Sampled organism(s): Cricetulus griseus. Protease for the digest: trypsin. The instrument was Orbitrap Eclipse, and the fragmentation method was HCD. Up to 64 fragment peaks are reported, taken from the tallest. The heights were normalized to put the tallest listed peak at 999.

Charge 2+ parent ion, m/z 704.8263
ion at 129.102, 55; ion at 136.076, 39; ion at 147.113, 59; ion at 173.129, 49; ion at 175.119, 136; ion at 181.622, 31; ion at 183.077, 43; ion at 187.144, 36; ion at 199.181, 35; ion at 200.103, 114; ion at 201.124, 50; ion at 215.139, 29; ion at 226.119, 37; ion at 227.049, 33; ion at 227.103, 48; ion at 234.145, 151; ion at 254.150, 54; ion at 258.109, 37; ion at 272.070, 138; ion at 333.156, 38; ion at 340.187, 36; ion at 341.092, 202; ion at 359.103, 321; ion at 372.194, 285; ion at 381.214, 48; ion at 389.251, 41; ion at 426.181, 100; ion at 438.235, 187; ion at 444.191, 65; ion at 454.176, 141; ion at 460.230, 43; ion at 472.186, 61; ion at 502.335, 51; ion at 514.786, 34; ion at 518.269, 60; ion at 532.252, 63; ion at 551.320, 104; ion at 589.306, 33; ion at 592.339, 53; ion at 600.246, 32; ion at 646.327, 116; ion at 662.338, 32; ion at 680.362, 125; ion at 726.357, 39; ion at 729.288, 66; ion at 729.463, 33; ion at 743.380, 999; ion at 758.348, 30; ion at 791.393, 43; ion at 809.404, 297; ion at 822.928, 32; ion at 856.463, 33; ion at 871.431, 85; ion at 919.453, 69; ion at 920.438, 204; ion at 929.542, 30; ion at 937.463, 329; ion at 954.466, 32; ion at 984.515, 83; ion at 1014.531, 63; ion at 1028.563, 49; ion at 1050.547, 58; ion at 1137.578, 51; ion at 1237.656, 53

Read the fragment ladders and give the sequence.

Charge 2+ and m/z 704.8263 put the neutral mass of the precursor at 1407.638 Da.

We read the y series from the C-terminus, starting from water plus a proton (19.018):
y1 147.113: +128.095 = K
y2 234.145: +87.032 = S
y3 381.214: +147.069 = F
y4 438.235: +57.021 = G
y5 551.320: +113.085 = L/I
y6 680.362: +129.042 = E
y7 809.404: +129.042 = E
y8 937.463: +128.059 = Q
y9 1050.547: +113.084 = L/I
y10 1137.578: +87.031 = S
From the last y ion up to MH+: 271.07 = residues left unassigned

The b-ion series, read from the N-terminus, with a start of 1.007 (one proton):
b(n) 272.070: +271.063 = residues left unassigned
b(n) 359.103: +87.033 = S
b(n) 472.186: +113.083 = L/I
b(n) 600.246: +128.060 = Q
b(n) 729.288: +129.042 = E

Result: [271.063]SLQEELGFSK, incomplete where a mass is shown. I and L are not distinguished.

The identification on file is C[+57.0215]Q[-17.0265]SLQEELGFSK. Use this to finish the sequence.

Gap 271.063 -> C[+57.0215]Q[-17.0265] (271.063)
The whole peptide comes to 1407.634 Da, against 1407.638 measured.

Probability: 0.90
Peak identities: y1 +K 147.113; y2 +S 234.145; y3 +F 381.214; y4 +G 438.235; y5 +L 551.320; y6 +E 680.362; y7 +E 809.404; y8 +Q 937.463; y9 +L 1050.547; y10 +S 1137.578; b2 +C[+57.0215]Q[-17.0265] 272.070; b3 +S 359.103; b4 +L 472.186; b5 +Q 600.246; b6 +E 729.288; y1-H2O 129.102; y7-H2O 791.393; y8-H2O 919.453; y8-NH3 920.438; y8-H2O(2+) 460.230; b3-H2O 341.092; b4-H2O 454.176; a4 444.191; int. SL-CO 173.129; int. SL 201.124; int. QE 258.109